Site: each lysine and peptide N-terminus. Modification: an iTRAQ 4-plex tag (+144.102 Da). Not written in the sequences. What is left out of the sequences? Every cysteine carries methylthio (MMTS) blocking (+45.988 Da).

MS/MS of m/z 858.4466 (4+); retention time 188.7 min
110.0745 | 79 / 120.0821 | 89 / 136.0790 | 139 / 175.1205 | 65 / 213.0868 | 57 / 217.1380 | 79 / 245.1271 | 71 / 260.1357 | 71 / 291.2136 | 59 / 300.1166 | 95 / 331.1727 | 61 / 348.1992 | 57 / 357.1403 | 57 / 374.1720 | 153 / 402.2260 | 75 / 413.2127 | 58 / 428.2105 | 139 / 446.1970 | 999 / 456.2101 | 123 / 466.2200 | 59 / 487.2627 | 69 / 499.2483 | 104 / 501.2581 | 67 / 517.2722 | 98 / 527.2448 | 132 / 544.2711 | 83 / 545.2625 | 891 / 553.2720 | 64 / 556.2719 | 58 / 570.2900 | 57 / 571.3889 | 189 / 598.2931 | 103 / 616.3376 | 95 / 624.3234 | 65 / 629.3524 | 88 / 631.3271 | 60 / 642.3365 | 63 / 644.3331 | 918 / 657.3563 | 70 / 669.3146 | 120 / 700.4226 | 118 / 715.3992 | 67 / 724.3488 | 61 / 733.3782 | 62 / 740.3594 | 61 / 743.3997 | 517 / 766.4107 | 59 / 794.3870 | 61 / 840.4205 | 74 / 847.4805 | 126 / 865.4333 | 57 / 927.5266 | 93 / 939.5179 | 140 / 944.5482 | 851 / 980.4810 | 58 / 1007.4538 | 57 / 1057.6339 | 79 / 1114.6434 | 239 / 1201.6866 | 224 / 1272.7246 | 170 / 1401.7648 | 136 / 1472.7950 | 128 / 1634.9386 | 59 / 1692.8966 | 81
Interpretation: DADVVVPVPDSGVAAAMGYAEASGLPFELGLIR
Conf.: confident, 99%
Calculated monoisotopic mass: 3429.7612 Da
Precursor error: -1.1 ppm
Explained intensity: 71%
Bonds covered: 18 of 32
Protein match: Amidophosphoribosyltransferase (purF, A0A2W1KBK3)
Organism: Acidithiobacillus ferrooxidans
Stretches of unproven order: P7-V8, P9-M17, G18-Y19, P26-F27, L29-I32
Labelled peaks: 175.1205 y1 +R, 571.3889 y5, 700.4226 y6 +E, 944.5482 y8 +PF, 1057.6339 y9 +L, 1114.6434 y10 +G, 1201.6866 y11 +S, 1272.7246 y12 +A, 1401.7648 y13 +E, 1472.7950 y14 +A, 1692.8966 y16 +GY, 260.1357 b1 +D, 331.1727 b2 +A, 446.1970 b3 +D, 545.2625 b4 +V, 644.3331 b5 +V, 743.3997 b6 +V, 939.5179 b8 +PV, 927.5266 y8-NH3, 517.2722 a4, 616.3376 a5, 213.0868 internal-PD, 245.1271 internal-PF, 300.1166 internal-PDS, 357.1403 internal-PDSG, 527.2448 internal-PDSGVA, 544.2711 internal-PFELG, 657.3563 internal-PFELGL, 120.0821 Imm-F

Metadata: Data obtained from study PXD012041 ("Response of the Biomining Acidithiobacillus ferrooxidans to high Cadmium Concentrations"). Taxonomy: Acidithiobacillus ferrooxidans ATCC 53993. Conditions of this sample: strain: ATCC 53993; material: cells; itraq mix: control (114), adapted to 100 mM CdSO4 (115), 60 min shock in 75 mM CdSO4 (116). The protein sample was treated with trypsin for digestion. The instrument in this experiment was TripleTOF 5600.